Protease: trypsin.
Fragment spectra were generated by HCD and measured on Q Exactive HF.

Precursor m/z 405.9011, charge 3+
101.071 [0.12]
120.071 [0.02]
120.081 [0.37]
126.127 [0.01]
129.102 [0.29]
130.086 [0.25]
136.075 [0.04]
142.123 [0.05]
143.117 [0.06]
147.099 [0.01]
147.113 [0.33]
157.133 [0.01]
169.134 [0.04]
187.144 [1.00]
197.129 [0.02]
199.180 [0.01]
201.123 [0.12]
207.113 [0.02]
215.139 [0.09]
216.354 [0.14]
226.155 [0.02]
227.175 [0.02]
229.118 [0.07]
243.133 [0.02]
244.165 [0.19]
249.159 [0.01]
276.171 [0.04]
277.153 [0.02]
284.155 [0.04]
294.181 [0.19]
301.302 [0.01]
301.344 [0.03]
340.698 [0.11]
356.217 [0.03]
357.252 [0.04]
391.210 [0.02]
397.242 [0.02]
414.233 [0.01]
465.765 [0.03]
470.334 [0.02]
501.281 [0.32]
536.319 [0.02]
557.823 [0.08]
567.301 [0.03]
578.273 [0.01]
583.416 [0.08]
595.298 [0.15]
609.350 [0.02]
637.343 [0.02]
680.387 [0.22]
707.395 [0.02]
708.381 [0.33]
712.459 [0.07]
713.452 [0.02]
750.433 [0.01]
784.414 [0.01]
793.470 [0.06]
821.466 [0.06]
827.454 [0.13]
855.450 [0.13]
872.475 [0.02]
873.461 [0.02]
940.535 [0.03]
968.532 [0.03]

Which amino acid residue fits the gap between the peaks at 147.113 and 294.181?
Difference 147.068, in line with phenylalanine (F) (residue mass 147.068).

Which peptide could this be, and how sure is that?
TLAYRGFIFK
Estimated probability: 0.99

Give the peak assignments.
y1 = 147.11, y2 = 294.18, y7(2+) = 465.77, y8(2+) = 501.28, y9(2+) = 557.82, b2 = 215.14, y1-18 = 129.10, y1-17 = 130.09, y2-18 = 276.17, y2-17 = 277.15, y4-18 = 536.32, y6-17 = 750.43, b2-18 = 197.13, a2 = 187.14, int AYR = 391.21, Imm-F = 120.08, Imm-Y = 136.08
Likely co-fragmented peptide: VELLLPK [z=2] - b2 = 229.12, y2 = 244.17, y3 = 357.25, y4 = 470.33, y5 = 583.42, y6 = 712.46